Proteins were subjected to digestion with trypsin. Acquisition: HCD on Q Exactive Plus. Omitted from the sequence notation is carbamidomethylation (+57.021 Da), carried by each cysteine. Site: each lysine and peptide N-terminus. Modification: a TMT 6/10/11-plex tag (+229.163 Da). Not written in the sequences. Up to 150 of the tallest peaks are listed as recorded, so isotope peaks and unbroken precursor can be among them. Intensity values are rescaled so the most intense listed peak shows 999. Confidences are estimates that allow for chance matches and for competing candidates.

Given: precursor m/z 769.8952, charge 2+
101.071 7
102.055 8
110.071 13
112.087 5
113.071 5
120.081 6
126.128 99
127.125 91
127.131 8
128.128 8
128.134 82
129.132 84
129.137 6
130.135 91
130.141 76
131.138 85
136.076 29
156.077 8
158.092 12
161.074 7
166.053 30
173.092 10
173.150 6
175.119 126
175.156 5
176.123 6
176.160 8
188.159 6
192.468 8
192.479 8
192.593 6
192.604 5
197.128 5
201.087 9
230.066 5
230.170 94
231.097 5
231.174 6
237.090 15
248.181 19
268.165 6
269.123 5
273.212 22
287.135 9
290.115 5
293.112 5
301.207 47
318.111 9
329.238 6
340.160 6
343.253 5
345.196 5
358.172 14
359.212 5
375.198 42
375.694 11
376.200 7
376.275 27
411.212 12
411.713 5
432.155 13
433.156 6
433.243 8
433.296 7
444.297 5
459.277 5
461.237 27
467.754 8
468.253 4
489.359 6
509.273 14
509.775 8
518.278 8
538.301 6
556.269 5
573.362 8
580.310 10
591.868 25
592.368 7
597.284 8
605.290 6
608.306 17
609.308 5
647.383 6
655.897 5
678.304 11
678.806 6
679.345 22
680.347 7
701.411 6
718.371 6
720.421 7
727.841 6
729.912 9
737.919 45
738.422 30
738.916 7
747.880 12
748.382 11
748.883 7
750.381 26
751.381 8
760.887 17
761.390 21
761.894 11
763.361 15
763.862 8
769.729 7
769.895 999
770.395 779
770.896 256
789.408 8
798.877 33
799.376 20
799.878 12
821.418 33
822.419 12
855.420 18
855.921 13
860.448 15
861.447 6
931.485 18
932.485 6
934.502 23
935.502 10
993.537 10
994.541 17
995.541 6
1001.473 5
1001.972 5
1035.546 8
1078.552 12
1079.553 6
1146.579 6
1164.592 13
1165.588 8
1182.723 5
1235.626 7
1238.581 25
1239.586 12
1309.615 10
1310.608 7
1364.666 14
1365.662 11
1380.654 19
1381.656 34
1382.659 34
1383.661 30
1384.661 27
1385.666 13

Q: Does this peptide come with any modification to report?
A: No modification to report.

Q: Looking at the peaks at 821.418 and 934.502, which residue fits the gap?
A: Between the peaks lies a gap of 113.084, matching leucine or isoleucine (L/I), for which the residue mass is 113.084.

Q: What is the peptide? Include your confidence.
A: ACFAAALTEAER 0.99

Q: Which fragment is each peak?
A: {"175.119": "y1", "375.198": "y3", "605.290": "y5", "718.371": "y6", "789.408": "y7", "860.448": "y8", "931.485": "y9", "1078.552": "y10", "1238.581": "y11", "301.207": "b1", "461.237": "b2", "608.306": "b3", "679.345": "b4", "750.381": "b5", "821.418": "b6", "934.502": "b7", "1035.546": "b8", "1164.592": "b9", "1235.626": "b10", "1364.666": "b11", "158.092": "y1-NH3", "287.135": "y2-NH3", "358.172": "y3-NH3", "1146.579": "b9-H2O", "273.212": "a1", "433.243": "a2", "580.310": "a3", "760.887": "parent-H2O++", "769.895": "parent++", "173.092": "internal EA-CO", "201.087": "internal EA", "231.097": "internal TE", "102.055": "Imm-E", "112.087": "Imm-R-NH3", "120.081": "Imm-F", "230.170": "whole tag", "126.128": "tag reporter", "127.125": "tag reporter", "127.131": "tag reporter", "128.128": "tag reporter", "128.134": "tag reporter", "129.132": "tag reporter", "129.137": "tag reporter", "130.135": "tag reporter", "130.141": "tag reporter", "131.138": "tag reporter", "176.123": "y1 M+1", "231.174": "whole tag M+1", "376.200": "y3 M+1", "609.308": "b3 M+1", "680.347": "b4 M+1", "751.381": "b5 M+1", "761.390": "parent-H2O++ M+1", "761.894": "parent-H2O++ M+2", "770.395": "parent++ M+1", "770.896": "parent++ M+2", "822.419": "b6 M+1", "861.447": "y8 M+1", "932.485": "y9 M+1", "935.502": "b7 M+1", "1079.553": "y10 M+1", "1165.588": "b9 M+1", "1239.586": "y11 M+1", "1365.662": "b11 M+1"}

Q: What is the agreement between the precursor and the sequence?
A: Computed m/z 769.8954, giving -0.2 ppm error.

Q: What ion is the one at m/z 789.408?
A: Ion y7 is the peak at m/z 789.408: the last 7 residues (ALTEAER), charge 1+.